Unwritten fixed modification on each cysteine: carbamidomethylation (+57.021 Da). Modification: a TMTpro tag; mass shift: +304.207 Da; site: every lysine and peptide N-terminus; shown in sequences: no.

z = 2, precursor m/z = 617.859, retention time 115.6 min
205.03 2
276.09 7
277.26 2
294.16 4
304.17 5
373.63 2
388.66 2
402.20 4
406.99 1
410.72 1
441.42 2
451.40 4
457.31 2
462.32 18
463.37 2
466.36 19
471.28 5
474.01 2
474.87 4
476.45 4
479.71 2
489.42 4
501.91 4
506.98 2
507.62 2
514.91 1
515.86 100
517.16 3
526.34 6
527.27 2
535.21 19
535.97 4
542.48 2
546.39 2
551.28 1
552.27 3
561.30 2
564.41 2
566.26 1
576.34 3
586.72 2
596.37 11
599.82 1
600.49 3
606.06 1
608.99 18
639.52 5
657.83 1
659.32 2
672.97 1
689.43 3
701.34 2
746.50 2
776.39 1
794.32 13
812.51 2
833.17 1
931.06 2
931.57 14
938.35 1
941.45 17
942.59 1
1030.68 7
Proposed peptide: ALSLGGQVW
Confidence: more likely than not
Neutral mass: 1233.703 Da
Explained peaks:
p-H2O^2+: 608.99
b7: 931.57
b8: 1030.68
y2: 304.17
b4: 689.43
b3: 576.34
y5: 546.39

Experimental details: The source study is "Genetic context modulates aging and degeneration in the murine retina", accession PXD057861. Source organism: Mus musculus. Sample conditions: material: retina; mixed conditions: nine mouse strains at 4, 12 and 18 months, both sexes, plus pooled carrier channel. The digesting enzyme was trypsin. Acquisition: CID on Orbitrap Eclipse. Fragment tolerance: 0.5 m/z.